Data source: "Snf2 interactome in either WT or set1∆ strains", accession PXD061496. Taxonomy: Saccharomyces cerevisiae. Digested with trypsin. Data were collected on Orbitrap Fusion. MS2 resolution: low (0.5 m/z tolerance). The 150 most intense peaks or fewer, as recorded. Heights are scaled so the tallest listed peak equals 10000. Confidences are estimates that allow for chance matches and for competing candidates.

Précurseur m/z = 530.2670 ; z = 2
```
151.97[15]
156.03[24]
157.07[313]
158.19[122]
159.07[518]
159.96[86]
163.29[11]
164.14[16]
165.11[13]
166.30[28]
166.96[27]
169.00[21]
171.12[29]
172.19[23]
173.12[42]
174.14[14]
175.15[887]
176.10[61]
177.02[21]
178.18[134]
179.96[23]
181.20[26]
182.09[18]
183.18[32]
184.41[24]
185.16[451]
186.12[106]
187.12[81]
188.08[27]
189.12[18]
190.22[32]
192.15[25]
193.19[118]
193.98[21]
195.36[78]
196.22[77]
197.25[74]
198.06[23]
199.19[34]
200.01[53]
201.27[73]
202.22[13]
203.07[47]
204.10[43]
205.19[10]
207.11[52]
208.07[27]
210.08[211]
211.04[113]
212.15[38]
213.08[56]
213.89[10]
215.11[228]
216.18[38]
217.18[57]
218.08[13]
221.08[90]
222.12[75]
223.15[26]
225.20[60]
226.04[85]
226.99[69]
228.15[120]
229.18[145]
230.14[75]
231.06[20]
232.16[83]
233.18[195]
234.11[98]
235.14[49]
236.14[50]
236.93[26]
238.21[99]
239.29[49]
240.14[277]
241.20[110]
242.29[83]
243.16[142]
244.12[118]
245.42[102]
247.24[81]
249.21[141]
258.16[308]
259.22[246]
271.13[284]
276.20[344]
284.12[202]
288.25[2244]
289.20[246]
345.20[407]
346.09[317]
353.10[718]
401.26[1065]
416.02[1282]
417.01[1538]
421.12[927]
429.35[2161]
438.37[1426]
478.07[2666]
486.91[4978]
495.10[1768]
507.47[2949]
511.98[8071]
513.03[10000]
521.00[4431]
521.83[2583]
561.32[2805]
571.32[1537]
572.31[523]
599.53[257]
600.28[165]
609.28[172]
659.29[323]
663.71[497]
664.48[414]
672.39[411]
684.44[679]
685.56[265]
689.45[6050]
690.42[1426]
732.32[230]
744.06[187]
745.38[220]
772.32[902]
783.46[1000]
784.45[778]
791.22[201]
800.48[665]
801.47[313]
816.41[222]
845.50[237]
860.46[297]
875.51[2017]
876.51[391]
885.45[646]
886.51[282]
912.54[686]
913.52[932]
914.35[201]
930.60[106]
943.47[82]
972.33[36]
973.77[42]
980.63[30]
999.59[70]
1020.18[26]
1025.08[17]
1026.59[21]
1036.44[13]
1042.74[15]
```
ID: SPE(+57.02)QC(+57.02)ILR
Probability: 0.90
Other possibilities: none
Mods: carbamidomethylation on E3 and carbamidomethylation on C5
Elemental formula: C43H74N14O15S
Theoretical neutral mass: 1058.5179 Da
Explained intensity: 40%
Backbone bonds with an ion: 7 of 7
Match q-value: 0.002
Taxon: Saccharomyces cerevisiae
Residues the ladder does not order: none
Fragment matches: y1 (175.15), y2 (288.25), y3 (401.26), y4 (561.32), y5 (689.45), y5²⁺ (345.20), y6 (875.51), y6²⁺ (438.37), y7²⁺ (486.91), b2 (185.16), b5 (659.29), b6 (772.32), b7 (885.45), y2-NH3 (271.13), y5-NH3 (672.39), y6-H2O²⁺ (429.35), b3-H2O (353.10), p-H2O²⁺ (521.00), y5+i (690.42), y6+i (876.51), b7+i (886.51)